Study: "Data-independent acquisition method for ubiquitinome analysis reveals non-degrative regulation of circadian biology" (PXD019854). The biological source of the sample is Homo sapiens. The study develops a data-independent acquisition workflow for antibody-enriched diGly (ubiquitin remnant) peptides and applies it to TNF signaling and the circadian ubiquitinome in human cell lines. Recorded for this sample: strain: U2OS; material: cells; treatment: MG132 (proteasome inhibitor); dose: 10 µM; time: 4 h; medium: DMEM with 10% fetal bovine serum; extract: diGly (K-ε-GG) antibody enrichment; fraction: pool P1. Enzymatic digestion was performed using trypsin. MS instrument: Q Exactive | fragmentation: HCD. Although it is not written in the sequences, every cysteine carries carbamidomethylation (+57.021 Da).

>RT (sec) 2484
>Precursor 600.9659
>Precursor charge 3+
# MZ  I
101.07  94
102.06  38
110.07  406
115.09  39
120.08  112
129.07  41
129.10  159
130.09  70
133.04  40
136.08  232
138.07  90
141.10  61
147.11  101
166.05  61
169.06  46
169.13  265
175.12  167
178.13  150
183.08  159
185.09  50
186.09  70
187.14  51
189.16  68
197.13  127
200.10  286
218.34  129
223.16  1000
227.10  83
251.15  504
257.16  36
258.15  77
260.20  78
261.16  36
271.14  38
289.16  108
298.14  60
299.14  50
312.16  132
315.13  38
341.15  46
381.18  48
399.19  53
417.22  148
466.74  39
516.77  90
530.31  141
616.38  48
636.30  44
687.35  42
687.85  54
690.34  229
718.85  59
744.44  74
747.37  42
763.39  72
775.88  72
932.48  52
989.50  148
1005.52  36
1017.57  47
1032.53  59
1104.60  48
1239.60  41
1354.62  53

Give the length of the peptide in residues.
14 residues in total.

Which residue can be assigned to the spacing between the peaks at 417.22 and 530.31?
The gap amounts to 113.09; the matching residue is leucine or isoleucine (L/I) at residue mass 113.08.

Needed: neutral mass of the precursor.
The neutral mass is 1799.876 Da, from (m/z − 1.00728) × 3.

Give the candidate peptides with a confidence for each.
HIPVDSYGK[GG]CLQNR
Probability: 99%

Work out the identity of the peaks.
imm Q 101.07; imm H 110.07; imm C(cam) 133.04; imm Y 136.08; internal PV-CO 169.13; y1+ 175.12; internal PV 197.13; a2+ 223.16; b2+ 251.15; y2+ 289.16; internal PVD 312.16; internal PVDS 399.19; y3+ 417.22; y6++ 466.74; y4+ 530.31; b10++ 636.30; y5+ 690.34; y12++ 775.88; y6+ 932.48; y7+ 989.50; y9+ 1239.60; y10+ 1354.62